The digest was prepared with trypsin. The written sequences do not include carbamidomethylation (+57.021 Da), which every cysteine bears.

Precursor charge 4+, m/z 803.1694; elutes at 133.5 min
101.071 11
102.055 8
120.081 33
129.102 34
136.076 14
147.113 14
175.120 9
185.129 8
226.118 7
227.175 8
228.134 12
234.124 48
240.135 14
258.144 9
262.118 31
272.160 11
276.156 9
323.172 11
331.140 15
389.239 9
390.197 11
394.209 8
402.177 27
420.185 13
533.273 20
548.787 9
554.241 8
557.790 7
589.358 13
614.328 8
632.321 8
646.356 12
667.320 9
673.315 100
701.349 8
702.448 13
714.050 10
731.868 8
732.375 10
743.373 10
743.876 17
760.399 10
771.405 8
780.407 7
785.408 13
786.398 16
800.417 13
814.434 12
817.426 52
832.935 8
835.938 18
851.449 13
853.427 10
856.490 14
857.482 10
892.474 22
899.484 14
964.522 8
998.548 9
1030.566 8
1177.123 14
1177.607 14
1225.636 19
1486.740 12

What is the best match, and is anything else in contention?
NFSAIINPPQACILAIGASEDKLIPADNEK
Probability: 99%

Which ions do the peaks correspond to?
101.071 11 imm(Q)
102.055 8 imm(E)
120.081 33 imm(F)
129.102 34 y1-H2O
136.076 14 n/a
147.113 14 y1
175.120 9 n/a
185.129 8 internal AI
226.118 7 internal PQ
227.175 8 internal II
228.134 12 internal IN
234.124 48 a2
240.135 14 n/a
258.144 9 y2-H2O
262.118 31 b2
272.160 11 internal SAI
276.156 9 y2
323.172 11 internal PPQ
331.140 15 b3-H2O
389.239 9 n/a
390.197 11 y3
394.209 8 internal PPQA
402.177 27 b4-H2O
420.185 13 b4
533.273 20 b5
548.787 9 n/a
554.241 8 internal PPQAC
557.790 7 n/a
589.358 13 n/a
614.328 8 n/a
632.321 8 n/a
646.356 12 b6
667.320 9 internal PPQACI
673.315 100 y6
701.349 8 n/a
702.448 13 n/a
714.050 10 n/a
731.868 8 n/a
732.375 10 n/a
743.373 10 b7-NH3
743.876 17 y14++
760.399 10 b7
771.405 8 n/a
780.407 7 n/a
785.408 13 n/a
786.398 16 y7
800.417 13 y15++
814.434 12 n/a
817.426 52 y23+++
832.935 8 n/a
835.938 18 y16++
851.449 13 n/a
853.427 10 n/a
856.490 14 n/a
857.482 10 n/a
892.474 22 y17++
899.484 14 y8
964.522 8 n/a
998.548 9 n/a
1030.566 8 n/a
1177.123 14 n/a
1177.607 14 n/a
1225.636 19 y23++
1486.740 12 y14